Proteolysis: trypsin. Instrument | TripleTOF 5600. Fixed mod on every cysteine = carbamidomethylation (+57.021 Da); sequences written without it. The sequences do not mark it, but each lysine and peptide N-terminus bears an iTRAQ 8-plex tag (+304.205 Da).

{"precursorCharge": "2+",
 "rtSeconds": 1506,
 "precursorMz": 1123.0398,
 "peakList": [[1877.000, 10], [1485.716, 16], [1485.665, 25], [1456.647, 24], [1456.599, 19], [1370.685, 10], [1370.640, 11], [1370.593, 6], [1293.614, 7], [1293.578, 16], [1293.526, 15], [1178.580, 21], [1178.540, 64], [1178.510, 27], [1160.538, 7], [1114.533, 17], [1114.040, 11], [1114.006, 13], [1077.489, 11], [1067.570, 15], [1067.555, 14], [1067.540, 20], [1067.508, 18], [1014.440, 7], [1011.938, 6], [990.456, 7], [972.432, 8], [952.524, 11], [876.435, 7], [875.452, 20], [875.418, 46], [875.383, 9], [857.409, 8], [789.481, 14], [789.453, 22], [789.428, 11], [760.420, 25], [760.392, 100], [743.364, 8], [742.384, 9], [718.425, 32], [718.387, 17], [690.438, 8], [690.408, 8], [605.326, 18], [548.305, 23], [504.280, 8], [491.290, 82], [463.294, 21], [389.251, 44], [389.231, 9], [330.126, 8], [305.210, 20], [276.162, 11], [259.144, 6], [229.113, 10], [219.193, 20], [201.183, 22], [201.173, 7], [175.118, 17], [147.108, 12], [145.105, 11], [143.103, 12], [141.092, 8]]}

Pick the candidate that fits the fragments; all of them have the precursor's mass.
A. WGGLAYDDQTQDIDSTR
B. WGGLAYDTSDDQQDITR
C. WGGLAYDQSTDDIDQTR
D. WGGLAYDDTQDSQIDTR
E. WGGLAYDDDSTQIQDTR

It's B: WGGLAYDTSDDQQDITR.

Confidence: near certain, 99%
Fragment matches:
760.39,y6
491.29,b1
1178.54,y10
875.42,y7
389.25,y3
718.43,b4
1485.67,b11
548.31,b2
789.45,b5
463.29,a1
1067.54,b7
305.21,intact tag
1456.60,y12
605.33,b3
175.12,y1
1114.53,parent-NH3(2+)
1293.58,y11
276.16,y2
1077.49,y9
952.52,b6
1114.04,parent-H2O(2+)
1370.64,b10
742.38,y6-H2O
504.28,y4
857.41,y7-H2O
743.36,y6-NH3
972.43,y8-H2O
1160.54,y10-H2O
990.46,y8
259.14,y2-NH3